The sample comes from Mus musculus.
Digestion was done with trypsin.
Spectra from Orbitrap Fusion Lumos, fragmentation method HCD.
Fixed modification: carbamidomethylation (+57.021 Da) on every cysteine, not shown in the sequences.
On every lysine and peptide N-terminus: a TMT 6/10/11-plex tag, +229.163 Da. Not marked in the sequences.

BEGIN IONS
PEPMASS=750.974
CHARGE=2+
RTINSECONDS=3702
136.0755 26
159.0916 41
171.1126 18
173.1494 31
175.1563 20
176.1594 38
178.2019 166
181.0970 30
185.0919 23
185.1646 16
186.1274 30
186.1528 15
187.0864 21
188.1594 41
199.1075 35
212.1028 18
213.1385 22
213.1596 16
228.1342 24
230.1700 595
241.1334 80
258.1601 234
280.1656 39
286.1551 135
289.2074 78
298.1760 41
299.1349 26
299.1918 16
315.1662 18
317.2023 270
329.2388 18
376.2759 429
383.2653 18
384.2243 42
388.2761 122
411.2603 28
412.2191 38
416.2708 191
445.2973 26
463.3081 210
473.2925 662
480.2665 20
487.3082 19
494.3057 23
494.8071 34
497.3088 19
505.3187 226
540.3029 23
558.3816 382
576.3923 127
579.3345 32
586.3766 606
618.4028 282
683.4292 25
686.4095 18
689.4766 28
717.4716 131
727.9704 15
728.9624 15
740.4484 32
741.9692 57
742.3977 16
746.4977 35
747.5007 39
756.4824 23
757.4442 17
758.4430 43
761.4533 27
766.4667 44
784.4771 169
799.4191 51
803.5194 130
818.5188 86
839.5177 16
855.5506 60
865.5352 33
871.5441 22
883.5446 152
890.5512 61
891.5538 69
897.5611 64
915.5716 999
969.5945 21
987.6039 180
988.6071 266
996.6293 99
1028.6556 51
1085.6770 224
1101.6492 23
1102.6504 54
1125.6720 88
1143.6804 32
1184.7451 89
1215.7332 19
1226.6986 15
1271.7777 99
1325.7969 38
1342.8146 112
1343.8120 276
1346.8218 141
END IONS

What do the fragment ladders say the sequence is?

For precursor m/z 750.974 and charge 2+: neutral mass 1499.933 Da.

y series, C-terminal end first, starting from the mass of water plus a proton (19.018):
y1 376.2759: +357.2581 = K(+229.16)
y2 505.3187: +129.0428 = E
y3 618.4028: +113.0841 = L/I
y4 717.4716: +99.0688 = V
y5 818.5188: +101.0472 = T
y6 915.5716: +97.0528 = P
y7 1028.6556: +113.0840 = L/I
y8 1085.6770: +57.0214 = G
y9 1184.7451: +99.0681 = V
From the last y ion up to MH+: 316.20 = S with the terminal +229.16

b ladder as read from the N-terminus, with a proton (1.007) as the base:
b1 317.2023: +316.1950 = S with the terminal +229.16
b2 416.2708: +99.0685 = V
b3 473.2925: +57.0217 = G
b4 586.3766: +113.0841 = L/I
b5 683.4292: +97.0526 = P
b6 784.4771: +101.0479 = T
b7 883.5446: +99.0675 = V
b8 996.6293: +113.0847 = L/I
b9 1125.6720: +129.0427 = E
Delta mass, final b ion to full peptide (MH+ minus water): 357.26 = K(+229.16)

The peptide comes out as SVGLPTVLEK, calculated mass 1499.933 Da. Telling L from I takes more than these masses.

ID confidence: 0.99
Annotated peaks: 376.2759 -> y(1), 505.3187 -> y(2), 618.4028 -> y(3), 717.4716 -> y(4), 818.5188 -> y(5), 915.5716 -> y(6), 1028.6556 -> y(7), 1085.6770 -> y(8), 1184.7451 -> y(9), 317.2023 -> b(1), 416.2708 -> b(2), 473.2925 -> b(3), 586.3766 -> b(4), 683.4292 -> b(5), 784.4771 -> b(6), 883.5446 -> b(7), 996.6293 -> b(8), 1125.6720 -> b(9), 487.3082 -> y(2)-H2O, 897.5611 -> y(6)-H2O, 766.4667 -> b(6)-H2O, 865.5352 -> b(7)-H2O, 289.2074 -> a(1), 388.2761 -> a(2), 445.2973 -> a(3), 558.3816 -> a(4), 756.4824 -> a(6), 855.5506 -> a(7), 741.9692 -> precursor-H2O^2+, 171.1126 -> internal-GL, 181.0970 -> internal-PT-H2O, 185.1646 -> internal-VL-CO, 199.1075 -> internal-PT, 213.1596 -> internal-VL, 280.1656 -> internal-PTV-H2O, 298.1760 -> internal-PTV, 411.2603 -> internal-LPTV, 540.3029 -> internal-PTVLE, 230.1700 -> intact tag